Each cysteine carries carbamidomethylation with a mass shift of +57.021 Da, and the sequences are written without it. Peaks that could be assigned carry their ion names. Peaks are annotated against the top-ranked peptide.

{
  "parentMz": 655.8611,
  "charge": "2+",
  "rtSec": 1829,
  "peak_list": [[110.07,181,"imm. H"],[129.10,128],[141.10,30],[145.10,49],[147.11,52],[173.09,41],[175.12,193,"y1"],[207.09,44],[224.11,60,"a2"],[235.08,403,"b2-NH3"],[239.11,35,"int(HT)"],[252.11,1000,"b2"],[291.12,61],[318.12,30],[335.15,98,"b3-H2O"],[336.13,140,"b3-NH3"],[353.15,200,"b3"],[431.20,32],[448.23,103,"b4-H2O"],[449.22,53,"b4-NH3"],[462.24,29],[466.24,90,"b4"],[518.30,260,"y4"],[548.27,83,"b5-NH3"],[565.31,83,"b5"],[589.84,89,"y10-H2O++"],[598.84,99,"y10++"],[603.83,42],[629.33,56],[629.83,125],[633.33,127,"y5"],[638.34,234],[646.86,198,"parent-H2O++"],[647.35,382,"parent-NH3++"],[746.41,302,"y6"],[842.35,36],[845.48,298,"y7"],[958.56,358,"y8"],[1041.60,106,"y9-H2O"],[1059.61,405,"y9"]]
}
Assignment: NHTLVLDSQKR
Reliability: 99%
Other candidates: none in contention
Modified residues: none
Calculated monoisotopic mass: 1309.7102 Da
Precursor error: -2.0 ppm
Bonds covered: 8 of 10
Measured neutral mass: 1309.708 Da

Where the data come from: Taxon: Homo sapiens. Sample conditions: strain: K562; treatment: none (nuclear proteome); extract: nuclear extract, FASP digest; method: label-free, UPS2 spike-in. The experiment used HCD for fragmentation.